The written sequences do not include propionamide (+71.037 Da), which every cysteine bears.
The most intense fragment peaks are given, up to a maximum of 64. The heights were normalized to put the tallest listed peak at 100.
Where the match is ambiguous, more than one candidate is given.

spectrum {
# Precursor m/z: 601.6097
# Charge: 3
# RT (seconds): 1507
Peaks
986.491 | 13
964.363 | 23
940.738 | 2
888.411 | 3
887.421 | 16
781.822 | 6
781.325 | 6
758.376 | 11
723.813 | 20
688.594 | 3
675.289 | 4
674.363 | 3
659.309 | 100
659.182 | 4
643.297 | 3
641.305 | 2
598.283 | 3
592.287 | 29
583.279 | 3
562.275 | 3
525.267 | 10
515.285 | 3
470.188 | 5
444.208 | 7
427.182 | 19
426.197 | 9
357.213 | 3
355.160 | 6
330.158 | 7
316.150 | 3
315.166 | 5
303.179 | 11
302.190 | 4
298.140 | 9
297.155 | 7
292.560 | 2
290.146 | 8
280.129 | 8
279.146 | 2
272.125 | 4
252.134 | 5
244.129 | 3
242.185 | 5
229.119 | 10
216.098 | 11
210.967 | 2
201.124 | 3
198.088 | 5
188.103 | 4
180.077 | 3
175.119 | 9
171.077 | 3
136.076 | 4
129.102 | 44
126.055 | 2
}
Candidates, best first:
- IKDPDAAKPEDW(diox)DDR, very low
Peak annotations:
| m/z | ion |
|---|---|
| 175.12 | y1 |
| 242.19 | b2 |
| 290.15 | y2 |
| 357.21 | b3 |
| 675.29 | y11++ |
| 723.81 | y12++ |
| 781.33 | y13++ |
| 781.82 | y13++ isotope |
| 964.36 | y7 |

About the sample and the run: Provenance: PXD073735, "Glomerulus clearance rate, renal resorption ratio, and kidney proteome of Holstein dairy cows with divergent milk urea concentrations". Taxonomy: Bos taurus. Enzyme used for proteolysis: trypsin. Instrument for these spectra: Q Exactive HF.